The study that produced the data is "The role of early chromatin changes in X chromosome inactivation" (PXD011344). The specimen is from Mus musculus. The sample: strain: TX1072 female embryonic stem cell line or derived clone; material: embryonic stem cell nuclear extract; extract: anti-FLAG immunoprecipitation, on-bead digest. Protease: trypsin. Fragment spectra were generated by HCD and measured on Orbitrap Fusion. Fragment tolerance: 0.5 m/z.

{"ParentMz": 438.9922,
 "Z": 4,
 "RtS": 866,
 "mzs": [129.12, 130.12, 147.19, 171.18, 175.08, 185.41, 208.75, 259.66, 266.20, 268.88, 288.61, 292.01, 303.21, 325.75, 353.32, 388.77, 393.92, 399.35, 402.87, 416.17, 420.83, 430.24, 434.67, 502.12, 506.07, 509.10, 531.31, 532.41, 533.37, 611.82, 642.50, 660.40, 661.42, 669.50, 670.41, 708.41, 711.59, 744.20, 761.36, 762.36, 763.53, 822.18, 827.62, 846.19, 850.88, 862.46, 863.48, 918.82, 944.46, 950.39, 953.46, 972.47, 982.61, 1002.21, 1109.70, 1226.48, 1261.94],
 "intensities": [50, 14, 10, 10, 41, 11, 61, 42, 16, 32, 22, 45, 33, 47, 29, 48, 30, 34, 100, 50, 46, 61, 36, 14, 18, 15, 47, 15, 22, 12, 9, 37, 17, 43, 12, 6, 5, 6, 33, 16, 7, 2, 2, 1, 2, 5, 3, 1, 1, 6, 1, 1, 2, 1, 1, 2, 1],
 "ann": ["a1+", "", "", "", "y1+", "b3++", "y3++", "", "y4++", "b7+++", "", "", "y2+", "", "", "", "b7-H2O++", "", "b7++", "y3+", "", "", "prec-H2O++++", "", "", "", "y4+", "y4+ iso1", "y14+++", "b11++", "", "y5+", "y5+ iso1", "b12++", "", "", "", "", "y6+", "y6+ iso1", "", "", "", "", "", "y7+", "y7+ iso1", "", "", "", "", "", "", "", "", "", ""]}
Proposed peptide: RGRPISHSTTEDLKR - almost certain
Modifications: none; Formula: C72H125N27O24; Calculated mass: 1751.9391 Da; Share of listed intensity explained: 58%; Backbone bonds with an ion: 10 of 14; Source protein: ESF1 homolog (Esf1, Q3V1V3); Location: 56-70; Order not fixed by the main ion series: G2-R3, P4-H7